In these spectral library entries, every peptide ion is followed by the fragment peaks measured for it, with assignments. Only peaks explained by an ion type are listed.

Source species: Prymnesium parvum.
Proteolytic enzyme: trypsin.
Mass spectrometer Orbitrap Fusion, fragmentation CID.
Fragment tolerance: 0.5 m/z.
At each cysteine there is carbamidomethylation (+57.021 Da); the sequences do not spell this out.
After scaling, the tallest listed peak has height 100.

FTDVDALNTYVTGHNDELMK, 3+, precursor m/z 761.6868
221.1(3) "a2"
249.1(7) "b2"
346.2(7) "b3-18"
364.2(11) "b3"
435.2(11) "a4"
445.2(4) "b4-18"
463.3(8) "b4"
520.2(2) "y4"
560.2(3) "b5-18"
578.3(4) "b5"
631.2(2) "b6-18"
649.2(3) "b6"
704.3(2) "y12^2"
817.9(16) "y14^2"
853.5(20) "y15^2"
911.0(65) "y16^2"
943.6(2) "y8"
960.5(21) "y17^2 or b9-17"
1018.0(100) "y18^2"
1044.5(5) "y9"
1068.5(10) "y19^2"
1143.6(3) "y10"
Posterior probability: 99%